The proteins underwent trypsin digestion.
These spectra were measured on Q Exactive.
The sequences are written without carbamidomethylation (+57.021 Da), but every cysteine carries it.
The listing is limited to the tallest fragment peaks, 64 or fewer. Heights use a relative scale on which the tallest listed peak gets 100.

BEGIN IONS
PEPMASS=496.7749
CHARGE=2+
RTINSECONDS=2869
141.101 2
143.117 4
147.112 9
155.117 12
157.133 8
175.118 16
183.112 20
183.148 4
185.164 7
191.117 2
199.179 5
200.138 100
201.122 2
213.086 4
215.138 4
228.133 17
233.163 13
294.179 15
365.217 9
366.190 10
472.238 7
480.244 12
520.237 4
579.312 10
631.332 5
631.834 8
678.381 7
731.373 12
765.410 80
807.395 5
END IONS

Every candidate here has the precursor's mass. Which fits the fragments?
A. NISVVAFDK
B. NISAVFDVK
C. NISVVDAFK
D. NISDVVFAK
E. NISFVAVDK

Choose C, NISVVDAFK.

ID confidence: 99%
Explained peaks: 200.138 [a2], 765.410 [y7], 183.112 [int IS-H2O], 228.133 [b2], 294.179 [y2], 480.244 [y4], 579.312 [y5], 147.112 [y1], 365.217 [y3], 678.381 [y6], 201.122 [int IS]